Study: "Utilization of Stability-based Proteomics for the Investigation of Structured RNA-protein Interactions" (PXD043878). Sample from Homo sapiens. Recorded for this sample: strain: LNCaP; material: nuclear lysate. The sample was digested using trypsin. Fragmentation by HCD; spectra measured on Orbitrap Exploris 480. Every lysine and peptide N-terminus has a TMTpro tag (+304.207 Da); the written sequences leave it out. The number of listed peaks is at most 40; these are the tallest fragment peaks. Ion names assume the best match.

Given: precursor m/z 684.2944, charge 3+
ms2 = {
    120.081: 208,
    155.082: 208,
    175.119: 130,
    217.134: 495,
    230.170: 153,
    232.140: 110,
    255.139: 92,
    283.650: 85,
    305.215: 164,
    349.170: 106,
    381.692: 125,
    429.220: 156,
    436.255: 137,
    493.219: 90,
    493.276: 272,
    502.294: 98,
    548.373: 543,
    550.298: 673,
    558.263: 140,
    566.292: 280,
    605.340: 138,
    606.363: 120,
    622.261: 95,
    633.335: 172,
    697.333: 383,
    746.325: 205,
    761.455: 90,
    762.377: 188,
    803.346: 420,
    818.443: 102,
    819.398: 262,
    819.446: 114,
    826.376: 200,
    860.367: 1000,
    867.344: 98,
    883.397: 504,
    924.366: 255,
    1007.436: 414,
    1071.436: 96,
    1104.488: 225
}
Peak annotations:
860.37,y9-CH4SO
550.30,b3
883.40,b6
803.35,y8-CH4SO
1007.44,y10-CH4SO
697.33,b4
493.28,b2
819.40,b6-CH4SO
924.37,y9
1104.49,y11-CH4SO
120.08,immonium F
746.33,y7-CH4SO
826.38,b5
762.38,b5-CH4SO
633.34,b4-CH4SO
305.22,intact tag
429.22,y4-CH4SO
558.26,y5-CH4SO
436.26,b1
175.12,y1
232.14,y2
867.34,y8
1071.44,y10
622.26,y5
493.22,y4
Possible sequences:
#1 MGGM[+15.9949]EGPFGGGMENM[+15.9949]GR, probable
Modifications: oxidation on M4 and oxidation on M15
Monoisotopic mass: 2049.8701 Da
Intensity explained: 71%
Bonds covered: 13 of 16
Precursor neutral mass: 2049.861 Da